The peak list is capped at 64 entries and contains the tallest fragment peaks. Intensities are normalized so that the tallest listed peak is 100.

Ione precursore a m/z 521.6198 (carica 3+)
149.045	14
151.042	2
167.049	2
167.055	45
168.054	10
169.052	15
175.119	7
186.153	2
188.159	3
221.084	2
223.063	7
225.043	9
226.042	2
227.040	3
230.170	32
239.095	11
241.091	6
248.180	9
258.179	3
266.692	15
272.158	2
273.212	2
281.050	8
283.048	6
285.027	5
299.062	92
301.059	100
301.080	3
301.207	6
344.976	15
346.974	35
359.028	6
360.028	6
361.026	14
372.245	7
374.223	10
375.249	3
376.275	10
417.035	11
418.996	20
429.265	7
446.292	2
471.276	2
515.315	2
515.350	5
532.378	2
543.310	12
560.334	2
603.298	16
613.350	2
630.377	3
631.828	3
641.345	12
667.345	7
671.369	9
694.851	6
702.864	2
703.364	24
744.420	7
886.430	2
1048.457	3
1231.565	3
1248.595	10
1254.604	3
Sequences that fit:
- (+229.16)-AAGNQMNDRK(+229.16) (highly likely, 90%)
Modified residues: a TMT 6/10/11-plex tag on the N-terminus and a TMT 6/10/11-plex tag on K10
Theoretical neutral mass: 1561.8401 Da
Precursor mass error: -1.6 ppm
Backbone bonds with an ion: 7 of 9
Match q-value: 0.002
Source protein: Transport and Golgi organization protein 1 homolog (MIA3, Q5JRA6)
Location: 562-571
Protein's organism: Homo sapiens
Stretches of unproven order: M6-D8
Annotation:
mz,ion
230.170,tag ion
258.179,y2-NH3 2+
266.692,y2 2+
273.212,a1
301.207,b1
372.245,b2
376.275,y1
429.265,b3
515.315,a4
515.350,y2-NH3
532.378,y2
543.310,b4
630.377,y3-NH3
631.828,y9 2+
671.369,b5
744.420,y4-NH3

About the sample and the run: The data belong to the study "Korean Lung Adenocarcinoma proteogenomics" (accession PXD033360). The sample was prepared from Homo sapiens. Enzyme used for proteolysis: trypsin. Fragmentation: HCD; instrument: Q Exactive.